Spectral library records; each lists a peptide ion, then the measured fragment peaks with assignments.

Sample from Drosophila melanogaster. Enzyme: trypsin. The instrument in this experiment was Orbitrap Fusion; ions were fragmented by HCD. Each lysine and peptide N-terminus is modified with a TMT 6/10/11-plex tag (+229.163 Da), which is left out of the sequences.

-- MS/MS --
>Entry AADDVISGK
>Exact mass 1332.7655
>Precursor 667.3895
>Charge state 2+
# m/z,Int.,Ion
159.092,12,
173.056,10,
173.128,14,internal IS-CO
175.119,14,
201.123,11,internal IS
212.103,10,
230.170,100,intact tag
248.180,13,
262.660,12,
273.212,12,a1
276.658,9,
301.207,23,b1
302.113,10,
359.028,22,
359.212,8,
376.275,51,y1
398.692,11,
415.250,25,y6-H2O²⁺
433.297,46,y2
456.206,11,
471.312,14,
487.271,21,b3
504.714,10,
513.719,31,
520.328,25,y3
552.309,10,
602.298,47,b4
602.354,15,
605.345,11,
633.413,13,y4
635.897,10,
701.366,20,b5
732.481,19,y5
733.404,22,
814.450,14,b6
847.507,14,y6
1033.573,8,y8
1175.627,9,
1176.637,21,
1178.652,21,
Match confidence: very strong

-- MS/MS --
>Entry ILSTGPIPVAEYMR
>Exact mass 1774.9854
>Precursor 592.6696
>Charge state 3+
# m/z,Int.,Ion
136.076,2,immonium Y
169.134,20,internal PV-CO
175.119,9,y1
183.149,10,
197.128,9,internal PV
230.170,7,intact tag
268.165,6,internal GPI
289.133,5,y2-NH3
304.702,15,
315.259,6,a1
342.218,7,
343.254,18,b1
364.150,4,internal AEY
376.276,3,
397.208,7,internal PVAE
433.215,3,y7²⁺
452.196,4,y3-NH3
456.338,16,b2
469.223,10,y3
525.360,5,b3-H2O
532.276,2,
543.370,12,b3
560.271,4,internal PVAEY
562.355,4,
598.265,6,y4
616.423,3,a4
626.408,7,b4-H2O
644.418,14,b4
657.414,5,
669.303,36,y5
673.445,4,a5
683.429,16,b5-H2O
700.437,3,
701.439,100,b5
768.371,18,y6
798.492,3,b6
848.397,4,y7-NH3
865.424,80,y7
883.582,12,a7
911.577,7,b7
Match confidence: very strong

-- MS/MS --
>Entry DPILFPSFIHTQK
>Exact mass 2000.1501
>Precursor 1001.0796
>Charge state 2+
# m/z,Int.,Ion
176.159,6,
183.149,9,internal PI-CO
188.159,6,
211.144,13,internal PI
230.170,54,intact tag
273.212,25,
314.149,6,internal FPS-H2O
324.228,10,internal PIL
332.160,9,internal FPS
345.197,100,b1
376.275,21,y1
442.249,23,b2
445.244,5,internal LFPS
471.296,4,internal PILF
487.307,4,y2-NH3
504.333,25,y2
527.338,33,a3
555.333,50,b3
582.303,7,internal PSFIH
605.381,41,y3
640.422,21,a4
665.339,4,
668.417,59,b4
724.429,9,y4-H2O
742.440,43,y4
787.491,12,a5
815.486,31,b5
855.524,10,y5
1089.623,5,y7
1146.638,5,b8
1147.640,5,b8+i
1168.667,5,y8-H2O
1169.667,5,y8-H2O+i
1186.676,33,y8
1260.725,5,
1333.744,8,y9
1334.748,11,y9+i
1447.831,5,
1656.967,4,y12
1657.968,9,
Match confidence: very strong

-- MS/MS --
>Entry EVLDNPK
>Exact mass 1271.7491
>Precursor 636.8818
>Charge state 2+
# m/z,Int.,Ion
175.119,19,
176.159,7,
188.159,8,
227.102,7,
230.170,100,intact tag
233.128,5,
248.180,9,
331.217,22,a1
359.212,55,b1
365.238,7,
376.275,39,y1
393.233,14,
430.286,10,a2
458.280,27,b2
463.307,7,
472.296,5,
473.328,56,y2
489.359,6,
515.259,5,
531.334,5,
559.328,5,
571.365,12,b3
587.371,33,y3
619.328,18,
628.368,4,parent-NH3²⁺
645.316,5,
686.391,58,b4
702.397,11,y4
772.440,5,a5
786.419,6,
800.434,25,b5
815.482,12,y5
855.397,5,
914.551,9,y6
915.432,4,
1012.484,5,
1098.604,6,
1114.629,14,
1115.628,25,
1117.638,16,
Match confidence: very strong

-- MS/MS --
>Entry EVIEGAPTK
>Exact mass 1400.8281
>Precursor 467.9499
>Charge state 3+
# m/z,Int.,Ion
169.061,2,internal EG-H2O
171.113,9,internal PT-CO
187.072,3,internal EG
199.108,3,internal PT
230.170,26,intact tag
243.134,2,internal IE
244.158,2,
248.181,4,
286.187,2,
287.692,33,y3²⁺
331.218,9,a1
343.255,3,
350.708,1,
359.213,45,b1
376.276,52,y1
430.287,18,a2
433.298,2,
440.271,1,b2-H2O
443.282,3,
457.279,2,
457.298,2,
458.282,93,b2
459.313,6,y2-H2O
476.322,2,
477.324,100,y2
487.308,27,
512.340,2,
530.351,2,
543.371,10,a3
556.367,7,y3-H2O
571.366,67,b3
574.377,77,y3
672.414,6,a4
700.409,35,b4
702.441,3,y5
729.436,3,a5
739.421,2,b5-H2O
757.431,78,b5
800.473,11,a6
828.469,9,b6
Match confidence: very strong

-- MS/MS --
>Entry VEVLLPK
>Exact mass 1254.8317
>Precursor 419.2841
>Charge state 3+
# m/z,Int.,Ion
149.023,4,
176.160,2,
188.160,1,
230.170,31,intact tag
237.168,23,y2²⁺
301.243,8,a1
315.202,2,
316.198,2,
329.238,14,b1
330.270,1,
331.254,1,
343.254,1,
359.249,1,y1-NH3
376.275,54,y1
377.238,1,
386.259,1,
430.286,10,a2
448.275,3,
455.317,1,y2-H2O
457.278,2,
458.281,100,b2
472.325,2,
473.328,100,y2
529.354,24,a3
547.343,2,
556.345,1,
556.365,3,
557.349,93,b3
586.412,2,y3
626.443,2,
642.438,9,a4
670.433,41,b4
783.517,2,b5
Match confidence: very strong